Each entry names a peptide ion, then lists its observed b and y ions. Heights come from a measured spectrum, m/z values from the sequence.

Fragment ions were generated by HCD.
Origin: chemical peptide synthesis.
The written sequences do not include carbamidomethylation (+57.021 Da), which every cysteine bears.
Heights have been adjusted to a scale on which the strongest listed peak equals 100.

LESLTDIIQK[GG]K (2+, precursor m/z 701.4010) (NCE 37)
mass_to_charge:147.11 i:10 ann:y1;
mass_to_charge:243.13 i:100 ann:b2;
mass_to_charge:330.17 i:78 ann:b3;
mass_to_charge:372.24 i:2 ann:y5++;
mass_to_charge:389.25 i:93 ann:y2;
mass_to_charge:443.25 i:19 ann:b4;
mass_to_charge:480.28 i:2 ann:y7++;
mass_to_charge:517.31 i:50 ann:y3;
mass_to_charge:544.30 i:3 ann:b5;
mass_to_charge:580.34 i:1 ann:y9++;
mass_to_charge:630.39 i:73 ann:y4;
mass_to_charge:659.32 i:7 ann:b6;
mass_to_charge:743.48 i:38 ann:y5;
mass_to_charge:772.41 i:3 ann:b7;
mass_to_charge:858.50 i:44 ann:y6;
mass_to_charge:959.55 i:71 ann:y7;
mass_to_charge:1013.55 i:4 ann:b9;
mass_to_charge:1072.64 i:14 ann:y8;
mass_to_charge:1159.67 i:34 ann:y9;
mass_to_charge:1288.71 i:5 ann:y10

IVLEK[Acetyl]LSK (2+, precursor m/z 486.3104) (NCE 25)
mass_to_charge:147.11 i:1 ann:y1;
mass_to_charge:213.16 i:39 ann:b2;
mass_to_charge:234.14 i:3 ann:y2;
mass_to_charge:326.24 i:2 ann:b3;
mass_to_charge:347.23 i:2 ann:y3;
mass_to_charge:380.23 i:10 ann:y6++;
mass_to_charge:429.77 i:2 ann:y7++;
mass_to_charge:517.33 i:5 ann:y4;
mass_to_charge:646.38 i:12 ann:y5;
mass_to_charge:759.46 i:100 ann:y6;
mass_to_charge:858.53 i:14 ann:y7

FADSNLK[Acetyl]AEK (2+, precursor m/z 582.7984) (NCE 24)
mass_to_charge:147.11 i:6 ann:y1;
mass_to_charge:219.11 i:41 ann:b2;
mass_to_charge:276.16 i:4 ann:y2;
mass_to_charge:334.14 i:13 ann:b3;
mass_to_charge:347.19 i:12 ann:y3;
mass_to_charge:421.17 i:3 ann:b4;
mass_to_charge:473.75 i:3 ann:y8++;
mass_to_charge:509.26 i:4 ann:y9++;
mass_to_charge:517.30 i:13 ann:y4;
mass_to_charge:535.21 i:2 ann:b5;
mass_to_charge:630.38 i:9 ann:y5;
mass_to_charge:648.30 i:2 ann:b6;
mass_to_charge:744.43 i:12 ann:y6;
mass_to_charge:818.40 i:3 ann:b7;
mass_to_charge:831.46 i:23 ann:y7;
mass_to_charge:889.44 i:2 ann:b8;
mass_to_charge:946.48 i:100 ann:y8;
mass_to_charge:1017.52 i:28 ann:y9

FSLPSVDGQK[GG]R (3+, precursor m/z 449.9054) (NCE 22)
mass_to_charge:175.12 i:2 ann:y1;
mass_to_charge:235.11 i:14 ann:b2;
mass_to_charge:273.16 i:2 ann:y3++;
mass_to_charge:301.67 i:5 ann:y4++;
mass_to_charge:348.19 i:1 ann:b3;
mass_to_charge:359.19 i:7 ann:y5++;
mass_to_charge:408.72 i:1 ann:y6++;
mass_to_charge:417.26 i:4 ann:y2;
mass_to_charge:445.24 i:1 ann:b4;
mass_to_charge:452.24 i:3 ann:y7++;
mass_to_charge:500.76 i:100 ann:y8++;
mass_to_charge:532.28 i:3 ann:b5;
mass_to_charge:545.32 i:3 ann:y3;
mass_to_charge:557.30 i:35 ann:y9++;
mass_to_charge:600.82 i:12 ann:y10++;
mass_to_charge:602.34 i:9 ann:y4;
mass_to_charge:717.36 i:16 ann:y5;
mass_to_charge:816.43 i:3 ann:y6;
mass_to_charge:903.46 i:3 ann:y7;
mass_to_charge:1000.52 i:2 ann:y8

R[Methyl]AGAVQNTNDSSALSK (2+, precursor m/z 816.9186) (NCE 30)
mass_to_charge:147.11 i:28 ann:y1;
mass_to_charge:234.14 i:100 ann:y2;
mass_to_charge:347.23 i:62 ann:y3;
mass_to_charge:418.27 i:14 ann:y4;
mass_to_charge:469.29 i:13 ann:b5;
mass_to_charge:505.30 i:18 ann:y5;
mass_to_charge:521.26 i:36 ann:b10++;
mass_to_charge:564.77 i:30 ann:b11++;
mass_to_charge:592.33 i:61 ann:y6;
mass_to_charge:597.35 i:18 ann:b6;
mass_to_charge:643.81 i:13 ann:b13++;
mass_to_charge:711.39 i:35 ann:b7;
mass_to_charge:812.44 i:17 ann:b8;
mass_to_charge:1041.51 i:57 ann:b10;
mass_to_charge:1215.57 i:15 ann:b12;
mass_to_charge:1286.61 i:63 ann:b13;
mass_to_charge:1399.69 i:51 ann:b14;
mass_to_charge:1486.72 i:18 ann:b15

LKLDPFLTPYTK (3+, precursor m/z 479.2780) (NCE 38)
mass_to_charge:147.11 i:18 ann:y1;
mass_to_charge:235.65 i:6 ann:b4++;
mass_to_charge:242.19 i:13 ann:b2;
mass_to_charge:248.16 i:71 ann:y2;
mass_to_charge:254.64 i:21 ann:y4++;
mass_to_charge:284.18 i:3 ann:b5++;
mass_to_charge:305.17 i:3 ann:y5++;
mass_to_charge:355.27 i:7 ann:b3;
mass_to_charge:411.22 i:33 ann:y3;
mass_to_charge:414.25 i:1 ann:b7++;
mass_to_charge:470.30 i:31 ann:b4;
mass_to_charge:508.28 i:100 ann:y4;
mass_to_charge:567.35 i:17 ann:b5;
mass_to_charge:609.32 i:32 ann:y5;
mass_to_charge:714.42 i:31 ann:b6;
mass_to_charge:722.41 i:11 ann:y6;
mass_to_charge:827.50 i:5 ann:b7;
mass_to_charge:869.48 i:1 ann:y7

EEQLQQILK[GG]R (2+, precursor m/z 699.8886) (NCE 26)
mass_to_charge:175.12 i:40 ann:y1;
mass_to_charge:259.09 i:8 ann:b2;
mass_to_charge:387.15 i:47 ann:b3;
mass_to_charge:417.26 i:43 ann:y2;
mass_to_charge:450.27 i:4 ann:y6++;
mass_to_charge:500.24 i:20 ann:b4;
mass_to_charge:506.82 i:6 ann:y7++;
mass_to_charge:530.34 i:75 ann:y3;
mass_to_charge:570.85 i:29 ann:y8++;
mass_to_charge:628.29 i:15 ann:b5;
mass_to_charge:635.37 i:6 ann:y9++;
mass_to_charge:643.42 i:47 ann:y4;
mass_to_charge:756.35 i:13 ann:b6;
mass_to_charge:771.48 i:96 ann:y5;
mass_to_charge:869.44 i:19 ann:b7;
mass_to_charge:899.54 i:100 ann:y6;
mass_to_charge:982.52 i:10 ann:b8;
mass_to_charge:1012.63 i:50 ann:y7;
mass_to_charge:1140.68 i:11 ann:y8;
mass_to_charge:1224.66 i:12 ann:b9

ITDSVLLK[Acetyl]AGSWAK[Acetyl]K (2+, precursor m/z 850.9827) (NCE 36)
mass_to_charge:147.11 i:22 ann:y1;
mass_to_charge:215.14 i:40 ann:b2;
mass_to_charge:317.22 i:97 ann:y2;
mass_to_charge:330.17 i:15 ann:b3;
mass_to_charge:388.26 i:69 ann:y3;
mass_to_charge:417.20 i:23 ann:b4;
mass_to_charge:516.27 i:30 ann:b5;
mass_to_charge:574.33 i:31 ann:y4;
mass_to_charge:629.35 i:16 ann:b6;
mass_to_charge:661.37 i:22 ann:y5;
mass_to_charge:718.39 i:66 ann:y6;
mass_to_charge:789.43 i:100 ann:y7;
mass_to_charge:959.53 i:72 ann:y8;
mass_to_charge:1072.61 i:46 ann:y9;
mass_to_charge:1185.70 i:44 ann:y10

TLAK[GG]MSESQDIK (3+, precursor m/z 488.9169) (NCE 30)
mass_to_charge:147.11 i:33 ann:y1;
mass_to_charge:215.14 i:71 ann:b2;
mass_to_charge:260.20 i:58 ann:y2;
mass_to_charge:264.66 i:4 ann:b4++;
mass_to_charge:286.18 i:7 ann:b3;
mass_to_charge:295.66 i:1 ann:y5++;
mass_to_charge:375.22 i:14 ann:y3;
mass_to_charge:503.28 i:11 ann:y4;
mass_to_charge:528.31 i:5 ann:b4;
mass_to_charge:590.31 i:77 ann:y5;
mass_to_charge:625.81 i:48 ann:y10++;
mass_to_charge:659.35 i:3 ann:b5;
mass_to_charge:682.35 i:4 ann:y11++;
mass_to_charge:719.36 i:30 ann:y6;
mass_to_charge:746.39 i:2 ann:b6;
mass_to_charge:806.39 i:83 ann:y7;
mass_to_charge:937.43 i:100 ann:y8

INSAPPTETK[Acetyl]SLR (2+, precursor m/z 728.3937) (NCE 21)
mass_to_charge:228.13 i:8 ann:b2;
mass_to_charge:315.17 i:6 ann:b3;
mass_to_charge:386.20 i:16 ann:b4;
mass_to_charge:483.26 i:2 ann:b5;
mass_to_charge:535.80 i:100 ann:y9++;
mass_to_charge:571.31 i:5 ann:y10++;
mass_to_charge:614.83 i:5 ann:y11++;
mass_to_charge:646.39 i:1 ann:y5;
mass_to_charge:671.85 i:3 ann:y12++;
mass_to_charge:973.53 i:7 ann:y8;
mass_to_charge:1070.58 i:73 ann:y9;
mass_to_charge:1141.62 i:4 ann:y10;
mass_to_charge:1228.65 i:7 ann:y11